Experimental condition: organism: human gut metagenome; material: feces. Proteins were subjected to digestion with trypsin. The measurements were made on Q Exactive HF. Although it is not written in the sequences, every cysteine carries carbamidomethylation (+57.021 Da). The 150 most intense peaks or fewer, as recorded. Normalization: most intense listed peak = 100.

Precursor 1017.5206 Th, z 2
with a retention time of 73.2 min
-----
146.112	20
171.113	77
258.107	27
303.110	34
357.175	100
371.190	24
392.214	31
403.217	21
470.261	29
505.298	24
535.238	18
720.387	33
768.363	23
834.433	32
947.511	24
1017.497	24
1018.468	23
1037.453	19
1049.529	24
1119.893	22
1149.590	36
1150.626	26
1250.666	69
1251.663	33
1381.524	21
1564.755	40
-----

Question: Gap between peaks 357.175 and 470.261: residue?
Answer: The residue mass of leucine or isoleucine (L/I) is 113.084, which matches the gap of 113.086.

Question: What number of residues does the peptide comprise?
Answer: Number of residues: 21.

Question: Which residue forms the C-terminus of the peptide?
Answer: Lysine, written K.

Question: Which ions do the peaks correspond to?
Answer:
* 392.214 = y4
* 505.298 = y5 +L
* 720.387 = y8 +GGT
* 834.433 = y9 +N
* 947.511 = y10 +L
* 1250.666 = y13 +TTT
* 171.113 = b2 +VA
* 357.175 = b4 +AD
* 470.261 = b5 +I
* 258.107 = internal AAD
* 371.190 = internal AADI
* 1251.663 = y13 isotope

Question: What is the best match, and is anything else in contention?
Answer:
  VAADIENATTTLNGGTLGSTK | 99%